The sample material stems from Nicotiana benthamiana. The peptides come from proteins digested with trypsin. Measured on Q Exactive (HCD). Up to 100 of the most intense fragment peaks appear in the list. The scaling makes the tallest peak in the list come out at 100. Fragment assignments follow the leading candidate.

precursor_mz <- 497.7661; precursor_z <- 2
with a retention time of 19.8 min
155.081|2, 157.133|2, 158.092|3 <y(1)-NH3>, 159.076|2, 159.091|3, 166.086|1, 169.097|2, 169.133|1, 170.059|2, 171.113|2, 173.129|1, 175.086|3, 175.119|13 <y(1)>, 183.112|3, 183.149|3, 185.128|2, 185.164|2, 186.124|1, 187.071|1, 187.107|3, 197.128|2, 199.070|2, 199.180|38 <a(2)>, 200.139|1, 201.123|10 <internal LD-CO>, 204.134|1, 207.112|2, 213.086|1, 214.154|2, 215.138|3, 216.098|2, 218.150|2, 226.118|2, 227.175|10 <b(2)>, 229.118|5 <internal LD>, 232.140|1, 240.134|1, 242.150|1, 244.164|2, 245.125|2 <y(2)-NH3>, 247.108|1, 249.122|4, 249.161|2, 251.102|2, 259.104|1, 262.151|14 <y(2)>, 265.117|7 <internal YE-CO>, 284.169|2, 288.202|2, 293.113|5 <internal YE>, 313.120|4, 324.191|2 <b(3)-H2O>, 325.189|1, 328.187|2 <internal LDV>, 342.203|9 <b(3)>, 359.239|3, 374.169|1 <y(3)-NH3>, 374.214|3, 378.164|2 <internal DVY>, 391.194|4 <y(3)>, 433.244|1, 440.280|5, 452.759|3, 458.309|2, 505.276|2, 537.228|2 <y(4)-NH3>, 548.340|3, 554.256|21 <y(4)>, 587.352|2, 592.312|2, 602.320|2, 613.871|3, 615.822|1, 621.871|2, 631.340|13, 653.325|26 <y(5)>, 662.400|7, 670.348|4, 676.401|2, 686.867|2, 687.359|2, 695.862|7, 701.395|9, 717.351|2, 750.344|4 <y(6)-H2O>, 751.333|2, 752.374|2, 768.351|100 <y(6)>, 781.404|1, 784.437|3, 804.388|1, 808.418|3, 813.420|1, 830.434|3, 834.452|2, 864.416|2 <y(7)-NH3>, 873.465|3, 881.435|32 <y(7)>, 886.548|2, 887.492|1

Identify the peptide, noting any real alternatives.
ILDVYESR, probability 99%

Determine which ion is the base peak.
Identity of m/z 768.351: y(6) - the last 6 residues (DVYESR), charge 1+.

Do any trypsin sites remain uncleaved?
The peptide contains none.